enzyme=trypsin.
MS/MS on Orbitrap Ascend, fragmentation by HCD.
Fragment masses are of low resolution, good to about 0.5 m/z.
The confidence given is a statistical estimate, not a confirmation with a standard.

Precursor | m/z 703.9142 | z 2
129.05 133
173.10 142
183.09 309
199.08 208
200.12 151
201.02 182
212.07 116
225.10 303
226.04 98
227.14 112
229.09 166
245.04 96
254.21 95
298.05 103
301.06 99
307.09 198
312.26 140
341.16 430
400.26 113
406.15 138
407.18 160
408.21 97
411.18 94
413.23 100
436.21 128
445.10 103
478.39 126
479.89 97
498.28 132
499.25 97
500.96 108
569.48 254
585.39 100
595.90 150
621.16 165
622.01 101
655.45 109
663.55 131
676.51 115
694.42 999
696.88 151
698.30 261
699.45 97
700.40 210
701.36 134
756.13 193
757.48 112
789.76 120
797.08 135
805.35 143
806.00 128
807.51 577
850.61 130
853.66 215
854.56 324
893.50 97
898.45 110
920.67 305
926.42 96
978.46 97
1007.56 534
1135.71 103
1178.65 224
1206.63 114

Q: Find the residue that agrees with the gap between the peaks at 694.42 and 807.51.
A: Observed 113.09, residue mass 113.08, matched to leucine or isoleucine (L/I).

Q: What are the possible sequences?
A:
* VTAQSIIPGILER(+10): confident

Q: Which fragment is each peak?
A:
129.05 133 unassigned
173.10 142 a2
183.09 309 b2-H2O
199.08 208 unassigned
200.12 151 unassigned
201.02 182 b2
212.07 116 unassigned
225.10 303 unassigned
226.04 98 unassigned
227.14 112 unassigned
229.09 166 unassigned
245.04 96 unassigned
254.21 95 b3-H2O
298.05 103 unassigned
301.06 99 unassigned
307.09 198 unassigned
312.26 140 unassigned
341.16 430 unassigned
400.26 113 b4
406.15 138 unassigned
407.18 160 unassigned
408.21 97 unassigned
411.18 94 unassigned
413.23 100 unassigned
436.21 128 unassigned
445.10 103 unassigned
478.39 126 unassigned
479.89 97 unassigned
498.28 132 unassigned
499.25 97 unassigned
500.96 108 unassigned
569.48 254 unassigned
585.39 100 unassigned
595.90 150 unassigned
621.16 165 unassigned
622.01 101 unassigned
655.45 109 unassigned
663.55 131 unassigned
676.51 115 unassigned
694.42 999 y6
696.88 151 unassigned
698.30 261 unassigned
699.45 97 unassigned
700.40 210 unassigned
701.36 134 unassigned
756.13 193 unassigned
757.48 112 unassigned
789.76 120 unassigned
797.08 135 unassigned
805.35 143 unassigned
806.00 128 unassigned
807.51 577 y7
850.61 130 unassigned
853.66 215 unassigned
854.56 324 unassigned
893.50 97 unassigned
898.45 110 unassigned
920.67 305 y8
926.42 96 unassigned
978.46 97 unassigned
1007.56 534 y9
1135.71 103 y10
1178.65 224 unassigned
1206.63 114 y11

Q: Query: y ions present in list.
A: y6, y7, y8, y9, y10 and y11.